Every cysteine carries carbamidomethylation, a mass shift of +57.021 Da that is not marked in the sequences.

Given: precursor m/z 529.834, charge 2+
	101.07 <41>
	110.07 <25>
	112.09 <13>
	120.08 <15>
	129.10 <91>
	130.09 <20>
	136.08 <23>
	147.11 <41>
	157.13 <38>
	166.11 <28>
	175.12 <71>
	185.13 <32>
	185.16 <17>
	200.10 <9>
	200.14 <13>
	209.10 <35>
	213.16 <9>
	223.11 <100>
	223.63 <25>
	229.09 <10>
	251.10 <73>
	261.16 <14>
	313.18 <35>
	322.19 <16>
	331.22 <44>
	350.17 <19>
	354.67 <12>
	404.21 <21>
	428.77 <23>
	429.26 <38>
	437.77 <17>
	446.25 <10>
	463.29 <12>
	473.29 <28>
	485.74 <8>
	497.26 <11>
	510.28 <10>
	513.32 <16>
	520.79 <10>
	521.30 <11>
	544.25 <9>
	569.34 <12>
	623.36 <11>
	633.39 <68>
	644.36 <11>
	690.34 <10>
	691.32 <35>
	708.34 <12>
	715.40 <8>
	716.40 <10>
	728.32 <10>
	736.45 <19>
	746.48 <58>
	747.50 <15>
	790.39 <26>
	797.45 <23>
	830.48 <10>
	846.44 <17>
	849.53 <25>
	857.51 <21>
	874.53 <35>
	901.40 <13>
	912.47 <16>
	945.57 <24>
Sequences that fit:
- LAQLGLTSKK: confident
Theoretical neutral mass: 1057.6495 Da
Neutral mass: 1057.653 Da
Labelled peaks:
* 101.07 = immonium Q
* 129.10 = y1-H2O
* 130.09 = y1-NH3
* 147.11 = y1
* 157.13 = a2
* 185.13 = b2
* 313.18 = b3
* 428.77 = y8-H2O++
* 437.77 = y8++
* 463.29 = y4
* 473.29 = y9++
* 633.39 = y6
* 746.48 = y7
* 857.51 = y8-NH3
* 874.53 = y8
* 945.57 = y9
Likely also present: AHLILPTHR (2+), giving y1 175.12, b2 209.10, b3 322.19, y4 510.28, y5 623.36, y6 736.45, y7 849.53

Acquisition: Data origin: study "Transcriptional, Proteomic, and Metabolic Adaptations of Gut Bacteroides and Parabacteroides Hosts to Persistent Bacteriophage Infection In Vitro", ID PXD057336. Digestion was done with trypsin. Instrument = Orbitrap Exploris 480; fragmentation = HCD.